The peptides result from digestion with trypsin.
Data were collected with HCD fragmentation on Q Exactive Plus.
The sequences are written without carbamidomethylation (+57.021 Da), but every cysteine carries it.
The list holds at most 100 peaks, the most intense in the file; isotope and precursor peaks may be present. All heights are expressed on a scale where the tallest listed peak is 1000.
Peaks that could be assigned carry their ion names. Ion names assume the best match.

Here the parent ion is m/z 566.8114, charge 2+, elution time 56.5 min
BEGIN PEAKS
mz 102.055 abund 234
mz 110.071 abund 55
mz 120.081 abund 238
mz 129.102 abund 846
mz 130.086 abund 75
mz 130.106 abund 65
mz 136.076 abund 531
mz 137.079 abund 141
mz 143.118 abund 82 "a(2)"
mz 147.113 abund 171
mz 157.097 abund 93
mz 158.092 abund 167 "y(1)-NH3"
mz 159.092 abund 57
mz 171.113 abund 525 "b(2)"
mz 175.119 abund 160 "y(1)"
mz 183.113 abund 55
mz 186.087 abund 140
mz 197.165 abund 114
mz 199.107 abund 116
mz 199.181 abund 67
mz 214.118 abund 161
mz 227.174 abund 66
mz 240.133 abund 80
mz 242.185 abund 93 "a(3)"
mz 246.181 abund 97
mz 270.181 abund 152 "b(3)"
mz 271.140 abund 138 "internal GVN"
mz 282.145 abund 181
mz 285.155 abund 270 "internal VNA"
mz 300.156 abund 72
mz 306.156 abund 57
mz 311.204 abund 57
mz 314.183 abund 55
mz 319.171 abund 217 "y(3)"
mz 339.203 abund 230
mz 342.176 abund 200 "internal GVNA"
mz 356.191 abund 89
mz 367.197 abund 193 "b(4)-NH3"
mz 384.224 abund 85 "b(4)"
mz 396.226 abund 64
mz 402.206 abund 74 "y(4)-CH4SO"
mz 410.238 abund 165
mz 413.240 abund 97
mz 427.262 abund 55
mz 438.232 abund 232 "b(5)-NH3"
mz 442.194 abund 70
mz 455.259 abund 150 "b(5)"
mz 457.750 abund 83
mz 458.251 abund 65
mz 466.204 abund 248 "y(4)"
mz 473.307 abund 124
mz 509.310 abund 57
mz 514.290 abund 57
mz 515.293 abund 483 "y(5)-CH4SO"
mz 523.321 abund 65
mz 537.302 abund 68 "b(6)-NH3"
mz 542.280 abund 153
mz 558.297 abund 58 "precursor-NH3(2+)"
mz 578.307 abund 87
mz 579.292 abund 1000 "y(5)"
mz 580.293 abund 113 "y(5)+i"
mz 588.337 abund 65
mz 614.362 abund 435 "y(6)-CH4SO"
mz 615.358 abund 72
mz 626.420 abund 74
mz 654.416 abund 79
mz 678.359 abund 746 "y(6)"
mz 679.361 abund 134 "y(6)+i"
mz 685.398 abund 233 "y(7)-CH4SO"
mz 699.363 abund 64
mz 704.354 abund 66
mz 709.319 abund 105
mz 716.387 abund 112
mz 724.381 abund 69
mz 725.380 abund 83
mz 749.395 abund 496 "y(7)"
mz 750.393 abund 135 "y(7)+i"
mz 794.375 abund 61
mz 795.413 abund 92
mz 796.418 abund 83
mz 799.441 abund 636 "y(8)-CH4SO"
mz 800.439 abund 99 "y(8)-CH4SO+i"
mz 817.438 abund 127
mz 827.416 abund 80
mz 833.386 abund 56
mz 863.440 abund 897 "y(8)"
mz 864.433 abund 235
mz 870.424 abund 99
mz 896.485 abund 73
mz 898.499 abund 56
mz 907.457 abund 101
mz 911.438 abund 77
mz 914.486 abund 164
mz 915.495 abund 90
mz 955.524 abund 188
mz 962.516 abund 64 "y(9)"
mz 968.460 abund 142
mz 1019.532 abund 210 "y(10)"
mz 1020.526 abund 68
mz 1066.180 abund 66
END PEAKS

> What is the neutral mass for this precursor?
Neutral mass = 2 × (m/z − 1.00728) = 1131.608 Da.

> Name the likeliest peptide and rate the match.
1) LGVNAVIM(ox)GSR	secure, 99%